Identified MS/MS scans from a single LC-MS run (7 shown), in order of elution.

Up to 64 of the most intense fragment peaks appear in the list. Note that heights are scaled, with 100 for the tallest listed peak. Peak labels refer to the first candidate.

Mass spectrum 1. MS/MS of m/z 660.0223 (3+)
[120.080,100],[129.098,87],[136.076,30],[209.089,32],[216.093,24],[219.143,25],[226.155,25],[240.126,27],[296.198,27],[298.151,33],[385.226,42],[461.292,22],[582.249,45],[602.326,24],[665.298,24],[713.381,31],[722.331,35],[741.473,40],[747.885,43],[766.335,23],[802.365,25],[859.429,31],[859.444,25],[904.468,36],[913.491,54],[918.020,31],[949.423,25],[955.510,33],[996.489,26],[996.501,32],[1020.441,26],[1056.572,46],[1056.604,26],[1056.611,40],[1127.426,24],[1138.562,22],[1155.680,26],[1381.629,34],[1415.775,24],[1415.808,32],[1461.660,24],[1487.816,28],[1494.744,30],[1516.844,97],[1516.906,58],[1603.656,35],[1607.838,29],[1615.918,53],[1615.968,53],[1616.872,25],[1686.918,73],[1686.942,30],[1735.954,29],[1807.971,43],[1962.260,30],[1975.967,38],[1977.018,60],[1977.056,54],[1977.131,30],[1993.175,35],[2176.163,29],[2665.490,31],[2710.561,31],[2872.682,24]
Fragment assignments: imm(F) (120.080); y12²⁺ (747.885); y15 (1807.971); y15²⁺ (904.468); y11 (1381.629); y6 (859.429); y12 (1494.744); y13 (1607.838); y7 (996.489); y9 (1138.562)
Proposed sequence: VASLIIGWAAHHVFRWD (90%)
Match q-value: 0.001; Stretches of unproven order: V1-A2, S3-L4, G7-W8, H12-D17

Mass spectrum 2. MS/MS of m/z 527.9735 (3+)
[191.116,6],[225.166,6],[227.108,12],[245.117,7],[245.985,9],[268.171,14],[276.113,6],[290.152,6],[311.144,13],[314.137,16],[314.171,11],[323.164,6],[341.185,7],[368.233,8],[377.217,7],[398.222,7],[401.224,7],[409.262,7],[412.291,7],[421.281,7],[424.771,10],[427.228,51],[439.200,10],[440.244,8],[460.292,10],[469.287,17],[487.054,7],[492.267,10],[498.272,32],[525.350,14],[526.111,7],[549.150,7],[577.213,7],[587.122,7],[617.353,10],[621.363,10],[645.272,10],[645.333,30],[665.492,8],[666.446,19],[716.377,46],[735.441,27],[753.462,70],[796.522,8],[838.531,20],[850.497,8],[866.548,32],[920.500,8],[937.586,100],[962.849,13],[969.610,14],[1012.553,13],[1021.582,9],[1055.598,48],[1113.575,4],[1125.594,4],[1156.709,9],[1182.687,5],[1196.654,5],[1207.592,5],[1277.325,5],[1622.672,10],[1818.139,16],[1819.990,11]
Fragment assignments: b9 (937.586); b7 (753.462); y4 (427.228); y7 (716.377); b8 (866.548); y5 (498.272); y6 (645.333); b7-H2O (735.441); b6 (666.446); b9²⁺ (469.287); y3 (314.137); b5-H2O²⁺ (268.171); y2 (227.108); y6-H2O²⁺ (314.171); b9-H2O²⁺ (460.292); b8-H2O²⁺ (424.771); b4 (440.244); b7-H2O²⁺ (368.233); y6²⁺ (323.164); internal AFA (290.152)
Proposed sequence: SPVRLLSLAFALSAH (99%)
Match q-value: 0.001; Stretches of unproven order: S1-R4, A14-H15

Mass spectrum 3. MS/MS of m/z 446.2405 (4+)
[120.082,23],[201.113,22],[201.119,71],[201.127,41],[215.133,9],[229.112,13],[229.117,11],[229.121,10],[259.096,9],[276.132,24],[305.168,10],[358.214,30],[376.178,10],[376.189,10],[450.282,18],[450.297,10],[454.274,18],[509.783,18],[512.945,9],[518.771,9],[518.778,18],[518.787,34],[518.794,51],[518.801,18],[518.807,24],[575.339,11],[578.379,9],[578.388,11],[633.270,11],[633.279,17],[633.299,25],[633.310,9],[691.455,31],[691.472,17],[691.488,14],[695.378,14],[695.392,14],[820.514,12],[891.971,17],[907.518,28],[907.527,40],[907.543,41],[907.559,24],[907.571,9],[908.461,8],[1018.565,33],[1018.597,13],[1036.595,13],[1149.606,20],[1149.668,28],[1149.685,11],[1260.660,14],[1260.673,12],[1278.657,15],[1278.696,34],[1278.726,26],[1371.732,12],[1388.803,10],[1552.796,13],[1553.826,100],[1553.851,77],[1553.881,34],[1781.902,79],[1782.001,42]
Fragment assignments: y13 (1553.826); a2 (201.127); y9-H2O (1018.565); imm(F) (120.082); y10 (1149.606); y9²⁺ (518.778); y9-H2O²⁺ (509.783); y11 (1278.657); y11-H2O (1260.660); b12²⁺ (695.378); b12-H2O (1371.732); y10²⁺ (575.339); b2 (229.117); y12-H2O (1388.803); b3 (376.189); b5 (633.310); y8 (908.461)
Proposed sequence: DLFKELKKTNDGNIF (99%)
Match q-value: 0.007; Stretches of unproven order: D1-L2, K8-G12, N13-F15

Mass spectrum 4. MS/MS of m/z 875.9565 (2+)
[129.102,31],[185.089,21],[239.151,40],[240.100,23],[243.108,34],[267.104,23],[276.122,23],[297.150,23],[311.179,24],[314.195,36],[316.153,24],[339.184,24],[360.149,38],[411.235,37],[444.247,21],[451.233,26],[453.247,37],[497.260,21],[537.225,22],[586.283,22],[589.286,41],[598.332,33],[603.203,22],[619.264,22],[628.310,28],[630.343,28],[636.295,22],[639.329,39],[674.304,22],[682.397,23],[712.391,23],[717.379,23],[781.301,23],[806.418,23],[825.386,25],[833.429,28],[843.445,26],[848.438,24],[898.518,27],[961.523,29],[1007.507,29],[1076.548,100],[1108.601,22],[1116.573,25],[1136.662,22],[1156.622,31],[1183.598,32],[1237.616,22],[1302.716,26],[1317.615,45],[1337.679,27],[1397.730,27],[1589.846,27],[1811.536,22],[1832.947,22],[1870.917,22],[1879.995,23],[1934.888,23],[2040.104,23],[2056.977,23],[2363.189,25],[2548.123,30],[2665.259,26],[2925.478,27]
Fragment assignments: b9 (1076.548); b8 (961.523); b11 (1302.716); b7 (848.438)
Proposed sequence: KPQYLSMIDLLESVD (90%)
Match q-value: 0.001; Stretches of unproven order: K1-M7, E12-D15

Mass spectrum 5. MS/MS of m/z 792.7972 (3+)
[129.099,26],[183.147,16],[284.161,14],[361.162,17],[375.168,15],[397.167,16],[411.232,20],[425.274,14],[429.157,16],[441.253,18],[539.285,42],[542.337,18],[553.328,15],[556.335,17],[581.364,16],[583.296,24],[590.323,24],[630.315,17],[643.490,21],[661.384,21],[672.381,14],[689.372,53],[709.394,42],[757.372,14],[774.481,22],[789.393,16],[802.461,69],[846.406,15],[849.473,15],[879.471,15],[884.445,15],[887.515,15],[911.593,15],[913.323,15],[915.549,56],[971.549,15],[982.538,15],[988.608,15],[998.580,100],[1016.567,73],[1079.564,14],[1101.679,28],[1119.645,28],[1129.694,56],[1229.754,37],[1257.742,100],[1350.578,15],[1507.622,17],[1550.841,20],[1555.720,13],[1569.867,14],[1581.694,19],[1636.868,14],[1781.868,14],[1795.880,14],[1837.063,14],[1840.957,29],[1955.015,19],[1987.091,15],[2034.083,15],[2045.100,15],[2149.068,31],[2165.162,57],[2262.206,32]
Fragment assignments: b9-H2O (998.580); b11 (1257.742); b7 (802.461); b8 (915.549); b10 (1129.694); b6 (689.372); y7 (709.394); y5 (539.285); a11 (1229.754); y11 (1119.645); a10 (1101.679); a6 (661.384); b10-H2O²⁺ (556.335); internal PTLVAV (581.364); y13-NH3²⁺ (672.381)
Proposed sequence: [Gln->pyro-Glu]-QPPRQVILTLQPTLVAVGKSFT (90%)
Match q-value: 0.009; Stretches of unproven order: Q1-V6, T9-L10, P12-V15, A16-V17, G18-T22

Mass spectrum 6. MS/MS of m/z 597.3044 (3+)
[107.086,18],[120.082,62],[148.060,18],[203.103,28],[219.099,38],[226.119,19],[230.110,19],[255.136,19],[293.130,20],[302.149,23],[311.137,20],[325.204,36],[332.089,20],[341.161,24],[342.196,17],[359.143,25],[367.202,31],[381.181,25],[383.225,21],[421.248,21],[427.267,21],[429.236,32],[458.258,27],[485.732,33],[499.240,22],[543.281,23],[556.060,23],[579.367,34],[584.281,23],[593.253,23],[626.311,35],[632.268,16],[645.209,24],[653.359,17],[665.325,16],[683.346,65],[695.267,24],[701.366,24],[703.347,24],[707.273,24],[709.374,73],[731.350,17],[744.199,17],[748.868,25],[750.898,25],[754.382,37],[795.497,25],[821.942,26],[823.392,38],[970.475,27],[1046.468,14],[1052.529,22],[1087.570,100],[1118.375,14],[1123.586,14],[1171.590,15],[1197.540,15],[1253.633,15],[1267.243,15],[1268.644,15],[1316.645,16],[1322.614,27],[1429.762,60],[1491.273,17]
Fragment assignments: b12 (1087.570); b8 (683.346); imm(F) (120.082); b15 (1429.762); b10-H2O (823.392); y2 (219.099); b9 (754.382); b11-H2O (970.475); y7 (703.347); b7 (584.281); b3 (226.119); y1 (148.060); b8-H2O (665.325); b14 (1316.645)
Proposed sequence: APGAESAVASFVTQLAAAE (99%)
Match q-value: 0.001; Stretches of unproven order: A1-G3, A4-A7, S10-V12, T13-Q14

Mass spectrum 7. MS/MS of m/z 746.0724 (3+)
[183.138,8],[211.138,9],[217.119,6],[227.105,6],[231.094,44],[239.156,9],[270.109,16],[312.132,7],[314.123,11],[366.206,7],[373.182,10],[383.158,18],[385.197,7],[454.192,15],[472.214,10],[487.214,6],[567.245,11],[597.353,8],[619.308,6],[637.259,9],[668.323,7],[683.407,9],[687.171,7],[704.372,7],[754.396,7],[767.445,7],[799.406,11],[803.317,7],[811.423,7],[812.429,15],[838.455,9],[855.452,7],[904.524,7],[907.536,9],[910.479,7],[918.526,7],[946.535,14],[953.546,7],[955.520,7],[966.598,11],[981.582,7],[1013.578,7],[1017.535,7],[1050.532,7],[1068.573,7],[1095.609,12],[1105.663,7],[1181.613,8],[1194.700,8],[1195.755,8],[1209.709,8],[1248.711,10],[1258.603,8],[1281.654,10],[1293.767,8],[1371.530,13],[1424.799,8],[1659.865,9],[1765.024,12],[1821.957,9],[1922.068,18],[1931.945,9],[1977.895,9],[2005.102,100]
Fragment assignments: y2 (231.094); b4-H2O (383.158); b5-H2O (454.192); b8 (812.429); b18²⁺ (946.535); y16 (1765.024); b3 (314.123); b12 (1281.654); b5 (472.214); y13 (1424.799); y10 (1068.573); y10-H2O (1050.532); y19-H2O²⁺ (1017.535); y9 (955.520); y18-NH3²⁺ (953.546); y17²⁺ (918.526); y13-NH3²⁺ (704.372); y5 (487.214)
Proposed sequence: [Acetyl]-AAESALQVVEKLQARLAANPD (90%)
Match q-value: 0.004; Stretches of unproven order: A1-E3, L6-V8, V9-K11, Q13-L16, P20-D21

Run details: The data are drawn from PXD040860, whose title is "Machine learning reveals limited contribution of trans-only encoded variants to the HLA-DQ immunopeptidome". Sampled organism(s): Homo sapiens. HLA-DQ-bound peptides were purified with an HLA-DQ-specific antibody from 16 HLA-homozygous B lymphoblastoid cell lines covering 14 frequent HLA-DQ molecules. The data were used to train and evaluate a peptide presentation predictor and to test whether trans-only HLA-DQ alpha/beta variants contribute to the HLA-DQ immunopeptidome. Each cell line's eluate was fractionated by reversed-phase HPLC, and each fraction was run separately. Recorded for this sample: run type: fraction series; strain: IHW09013; material: HLA-homozygous B lymphoblastoid cells; medium: RPMI with 15% fetal bovine serum and sodium pyruvate; extract: HLA-DQ-bound peptides (SPVL3 antibody affinity eluate); fraction: RP-HPLC fraction 28. Was there a digestion step? No, the peptides were measured without protease treatment. The mass spectrometer used for acquisition was TripleTOF 5600.